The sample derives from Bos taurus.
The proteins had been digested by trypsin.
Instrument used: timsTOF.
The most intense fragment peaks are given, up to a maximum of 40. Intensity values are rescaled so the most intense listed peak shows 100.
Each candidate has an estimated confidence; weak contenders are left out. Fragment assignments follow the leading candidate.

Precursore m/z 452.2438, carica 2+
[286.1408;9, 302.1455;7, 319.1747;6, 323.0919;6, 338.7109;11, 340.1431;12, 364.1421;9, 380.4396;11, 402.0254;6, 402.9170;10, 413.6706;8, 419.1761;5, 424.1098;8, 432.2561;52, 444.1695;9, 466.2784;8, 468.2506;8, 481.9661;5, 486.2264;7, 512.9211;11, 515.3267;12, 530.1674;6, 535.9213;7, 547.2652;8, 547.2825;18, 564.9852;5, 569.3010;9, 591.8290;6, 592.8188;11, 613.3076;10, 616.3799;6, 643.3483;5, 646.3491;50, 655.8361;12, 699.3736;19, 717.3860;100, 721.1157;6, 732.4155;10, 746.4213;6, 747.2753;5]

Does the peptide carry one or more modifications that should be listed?
No modification to report.

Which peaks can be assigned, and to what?
319.1747 [y3 +GSR]; 432.2561 [y4 +L]; 547.2825 [y5 +D]; 646.3491 [y6 +V]; 717.3860 [y7 +A]; 302.1455 [y3-NH3]; 699.3736 [y7-H2O]; 286.1408 [int AVD]

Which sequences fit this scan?
SVAVDLGSR, probability 0.99

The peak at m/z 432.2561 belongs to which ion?
The annotation at m/z 432.2561 is y4, which stands for the last 4 residues (LGSR), charge 1+.